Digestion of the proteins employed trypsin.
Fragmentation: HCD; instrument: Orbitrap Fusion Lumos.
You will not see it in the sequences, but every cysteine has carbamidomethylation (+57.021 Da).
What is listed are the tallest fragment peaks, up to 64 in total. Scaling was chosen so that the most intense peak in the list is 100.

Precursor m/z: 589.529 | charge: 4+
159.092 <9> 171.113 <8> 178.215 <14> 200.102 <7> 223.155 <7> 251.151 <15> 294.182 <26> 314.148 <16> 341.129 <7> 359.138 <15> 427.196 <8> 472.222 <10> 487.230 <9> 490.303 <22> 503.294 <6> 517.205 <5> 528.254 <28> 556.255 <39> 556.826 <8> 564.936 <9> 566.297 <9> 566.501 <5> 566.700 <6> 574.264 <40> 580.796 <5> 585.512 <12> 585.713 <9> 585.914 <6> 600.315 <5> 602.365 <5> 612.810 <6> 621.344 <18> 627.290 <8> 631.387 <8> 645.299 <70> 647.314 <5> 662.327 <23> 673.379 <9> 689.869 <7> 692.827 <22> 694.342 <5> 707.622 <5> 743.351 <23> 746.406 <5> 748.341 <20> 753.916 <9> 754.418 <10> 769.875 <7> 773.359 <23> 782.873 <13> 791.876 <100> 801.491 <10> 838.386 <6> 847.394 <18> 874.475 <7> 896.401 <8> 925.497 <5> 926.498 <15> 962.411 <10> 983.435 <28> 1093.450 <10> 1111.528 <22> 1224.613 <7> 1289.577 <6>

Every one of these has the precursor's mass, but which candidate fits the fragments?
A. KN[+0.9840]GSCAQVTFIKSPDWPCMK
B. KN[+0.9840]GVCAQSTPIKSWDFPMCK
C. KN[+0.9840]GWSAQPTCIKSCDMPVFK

KN[+0.9840]GWSAQPTCIKSCDMPVFK, candidate C. The matched b and y ions number 0 for A, 0 for B and 16 for C.

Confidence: 0.95
Peak annotations: 294.182: y2+ | 490.303: y4+ | 621.344: y5+ | 896.401: y7+ | 983.435: y8+ | 1111.528: y9+ | 1224.613: y10+ | 612.810: y10++ | 692.827: y11++ | 743.351: y12++ | 791.876: y13++ | 528.254: y13+++ | 487.230: b4+ | 574.264: b5+ | 645.299: b6+ | 773.359: b7+ | 782.873: y13-H2O++ | 847.394: y14-NH3++ | 556.255: b5-H2O+ | 627.290: b6-H2O+ | 314.148: b6-H2O++ | 427.196: b8-NH3++ | 200.102: int AQ | 359.138: int N[+0.9840]GW | 472.222: int PTCI | 600.315: int PTCIK | 159.092: imm W